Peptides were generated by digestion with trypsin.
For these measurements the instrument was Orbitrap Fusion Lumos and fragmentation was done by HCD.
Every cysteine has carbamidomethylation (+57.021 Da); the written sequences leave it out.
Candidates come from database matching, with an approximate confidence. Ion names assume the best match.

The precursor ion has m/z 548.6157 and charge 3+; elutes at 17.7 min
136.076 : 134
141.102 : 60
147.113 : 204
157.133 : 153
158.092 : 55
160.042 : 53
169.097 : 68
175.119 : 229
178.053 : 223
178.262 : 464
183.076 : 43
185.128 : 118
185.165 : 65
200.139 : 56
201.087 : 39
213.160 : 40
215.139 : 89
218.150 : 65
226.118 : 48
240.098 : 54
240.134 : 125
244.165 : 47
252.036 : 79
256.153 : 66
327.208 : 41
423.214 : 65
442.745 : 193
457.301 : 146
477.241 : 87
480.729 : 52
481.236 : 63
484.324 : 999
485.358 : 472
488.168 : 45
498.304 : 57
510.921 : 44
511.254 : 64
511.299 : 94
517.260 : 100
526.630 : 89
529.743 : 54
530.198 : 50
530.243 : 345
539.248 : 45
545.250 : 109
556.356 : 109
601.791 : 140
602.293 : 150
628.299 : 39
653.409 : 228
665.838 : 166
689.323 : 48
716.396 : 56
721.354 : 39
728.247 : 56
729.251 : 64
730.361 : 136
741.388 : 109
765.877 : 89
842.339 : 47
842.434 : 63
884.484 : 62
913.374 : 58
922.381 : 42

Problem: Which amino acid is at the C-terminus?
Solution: That is arginine (R).

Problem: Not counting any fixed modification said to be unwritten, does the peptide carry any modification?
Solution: No, none.

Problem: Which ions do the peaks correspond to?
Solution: 175.119 [y1], 477.241 [y4], 689.323 [y6], 423.214 [y7^2], 480.729 [y8^2], 545.250 [y9^2], 601.791 [y10^2], 665.838 [y11^2], 730.361 [y12^2], 765.877 [y13^2], 510.921 [y13^3], 185.128 [b2], 158.092 [y1-NH3], 721.354 [y12-H2O^2], 157.133 [a2], 511.254 [y13^3 iso1], 602.293 [y10^2 iso1]

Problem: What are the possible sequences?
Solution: LAEKIEDRPDNSTR
Posterior probability: 99%
Not ruled out: -